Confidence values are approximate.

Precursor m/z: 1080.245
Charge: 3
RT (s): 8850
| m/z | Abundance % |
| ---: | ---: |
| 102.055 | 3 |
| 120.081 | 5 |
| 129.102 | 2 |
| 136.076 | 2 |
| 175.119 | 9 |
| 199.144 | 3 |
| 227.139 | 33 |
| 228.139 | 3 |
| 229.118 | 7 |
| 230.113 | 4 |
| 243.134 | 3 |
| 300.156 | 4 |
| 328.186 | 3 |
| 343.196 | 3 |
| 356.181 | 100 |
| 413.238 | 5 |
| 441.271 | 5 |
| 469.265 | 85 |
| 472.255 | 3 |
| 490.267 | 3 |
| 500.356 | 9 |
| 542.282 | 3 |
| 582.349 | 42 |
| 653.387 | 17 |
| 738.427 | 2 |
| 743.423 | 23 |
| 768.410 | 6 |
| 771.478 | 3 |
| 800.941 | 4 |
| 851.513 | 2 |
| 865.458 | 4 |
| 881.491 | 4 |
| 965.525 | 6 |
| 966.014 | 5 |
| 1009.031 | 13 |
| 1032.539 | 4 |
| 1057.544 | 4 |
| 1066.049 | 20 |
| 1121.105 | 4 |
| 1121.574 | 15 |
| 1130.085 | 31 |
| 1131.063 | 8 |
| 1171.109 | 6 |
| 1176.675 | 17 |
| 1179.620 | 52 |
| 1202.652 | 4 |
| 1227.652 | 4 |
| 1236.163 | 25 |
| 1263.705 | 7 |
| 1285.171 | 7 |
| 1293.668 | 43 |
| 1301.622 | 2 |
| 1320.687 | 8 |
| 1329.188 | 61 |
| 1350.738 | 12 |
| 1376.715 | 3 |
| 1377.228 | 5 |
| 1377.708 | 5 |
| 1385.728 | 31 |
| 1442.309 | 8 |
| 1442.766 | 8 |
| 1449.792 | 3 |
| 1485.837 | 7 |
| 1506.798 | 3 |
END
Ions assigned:
102.055,immonium E
175.119,y1
199.144,a2
227.139,b2
228.139,b2 iso1
229.118,int. VE
243.134,int. EL
300.156,int. LAD
328.186,a3
356.181,b3
413.238,int. LLAD
441.271,a4
469.265,b4
500.356,y4
582.349,b5
653.387,b6
743.423,y12(2+)
768.410,b7
771.478,y6
800.941,y13(2+)
865.458,y14(2+)
881.491,b8
965.525,y16(2+)
1009.031,y17(2+)
1057.544,y18-NH3(2+)
1066.049,y18(2+)
1121.574,y19-NH3(2+)
1130.085,y19(2+)
1171.109,y20-NH3(2+)
1179.620,y20(2+)
1227.652,y21-NH3(2+)
1236.163,y21(2+)
1285.171,y22-NH3(2+)
1293.668,y22(2+)
1320.687,y23-NH3(2+)
1329.188,y23(2+)
1376.715,y24-H2O(2+)
1377.228,y24-NH3(2+)
1385.728,y24(2+)
1485.837,y12
1506.798,y26(2+)
Peptide matches:
* [Formyl]-VVELLADIVQNSSLEDSQIEKERDVILR [0.90]
Mods: formylation on the N-terminus | Formula: C139H236N38O50 | Intensity explained: 86% | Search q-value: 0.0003

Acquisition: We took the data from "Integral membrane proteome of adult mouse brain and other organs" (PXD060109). The origin of the sample is Mus musculus. Sample conditions: genotype: wild type; material: heart; extract: integral membrane fraction (carbonate-extracted); time: adult. The sample was digested using trypsin.